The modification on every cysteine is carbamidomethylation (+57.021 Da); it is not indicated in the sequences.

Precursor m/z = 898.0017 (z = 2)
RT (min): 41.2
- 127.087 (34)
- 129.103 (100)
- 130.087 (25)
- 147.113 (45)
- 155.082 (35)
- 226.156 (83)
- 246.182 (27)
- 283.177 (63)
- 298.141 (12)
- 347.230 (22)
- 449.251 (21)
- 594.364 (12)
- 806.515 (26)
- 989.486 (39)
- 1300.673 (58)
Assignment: VLGPKPTLPEATEDTVK
Probability correct: 0.90
Monoisotopic mass: 1793.9775 Da; Error: +6.3 ppm; Source protein: Gelsolin (GSN, Q28372); Species: Equus caballus; Specificity: one end was not made by the enzyme; Order taken from the database: V1-K5, P6-L8, P9-D14
Peak labels:
m/z 147.113: y1 +K
m/z 246.182: y2 +V
m/z 347.230: y3 +T
m/z 989.486: y9
m/z 1300.673: y12 +PTL
m/z 806.515: b8
m/z 129.103: y1-H2O
m/z 130.087: y1-NH3
m/z 127.087: internal-GP-CO
m/z 155.082: internal-GP
m/z 226.156: internal-PK
m/z 283.177: internal-GPK
m/z 298.141: internal-PEA

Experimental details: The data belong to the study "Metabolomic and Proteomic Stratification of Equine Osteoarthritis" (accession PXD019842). The biological material was derived from Equus caballus. Recorded for this sample: material: synovial fluid; extract: ProteoMiner depleted. Cleavage enzyme: trypsin. Mass spectrometer: Q Exactive.